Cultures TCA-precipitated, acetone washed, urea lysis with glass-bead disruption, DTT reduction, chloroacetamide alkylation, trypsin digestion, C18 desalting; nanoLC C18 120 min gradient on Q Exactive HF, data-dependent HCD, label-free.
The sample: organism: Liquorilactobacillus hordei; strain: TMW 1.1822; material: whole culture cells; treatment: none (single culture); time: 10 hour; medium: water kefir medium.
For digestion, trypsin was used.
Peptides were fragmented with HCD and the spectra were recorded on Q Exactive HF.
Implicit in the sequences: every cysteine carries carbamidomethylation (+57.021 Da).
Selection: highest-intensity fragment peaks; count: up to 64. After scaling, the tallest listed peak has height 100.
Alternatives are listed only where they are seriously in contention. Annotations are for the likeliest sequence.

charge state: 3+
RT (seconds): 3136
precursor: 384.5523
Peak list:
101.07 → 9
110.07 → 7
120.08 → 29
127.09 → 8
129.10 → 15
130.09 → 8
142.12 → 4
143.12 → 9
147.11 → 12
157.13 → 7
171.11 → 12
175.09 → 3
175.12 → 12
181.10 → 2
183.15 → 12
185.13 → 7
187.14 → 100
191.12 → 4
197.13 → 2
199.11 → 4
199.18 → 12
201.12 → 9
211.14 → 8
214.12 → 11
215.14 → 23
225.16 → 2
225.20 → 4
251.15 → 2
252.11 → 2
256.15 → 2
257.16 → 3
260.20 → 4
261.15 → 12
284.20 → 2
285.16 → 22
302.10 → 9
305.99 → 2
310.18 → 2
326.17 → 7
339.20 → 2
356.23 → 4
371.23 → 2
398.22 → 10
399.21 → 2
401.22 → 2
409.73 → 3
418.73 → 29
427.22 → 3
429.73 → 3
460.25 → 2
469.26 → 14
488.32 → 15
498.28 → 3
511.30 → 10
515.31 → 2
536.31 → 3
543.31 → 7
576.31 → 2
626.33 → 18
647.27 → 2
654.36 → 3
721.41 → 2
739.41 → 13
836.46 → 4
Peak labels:
187.14  a2
418.73  y7++
215.14  b2
626.33  y5
129.10  y1-H2O
469.26  y8++
739.41  y6
261.15  y2
183.15  internal-PL-CO
171.11  internal-TP-CO
147.11  y1
398.22  y3
511.30  y4
211.14  internal-PL
130.09  y1-NH3
110.07  imm. H
326.17  internal-PLD
199.11  internal-TP
836.46  y7
409.73  y7-H2O++
427.22  internal-TPLD
721.41  y6-H2O
251.15  internal-IH
252.11  internal-HN
256.15  y4++
181.10  internal-TP-H2O
197.13  b2-H2O
460.25  y8-H2O++
Shortlist:
1. TLTPLDIHNK, 99%
Calculated monoisotopic mass: 1150.6346 Da; Explained intensity: 60%; Bond coverage: 8 of 9; Source protein: Cell division protein DivIVA (BSQ49_07445, A0A3Q8CYT3); Location: 2-11; Precursor neutral mass: 1150.635 Da; Order not shown by the fragments: T1-L2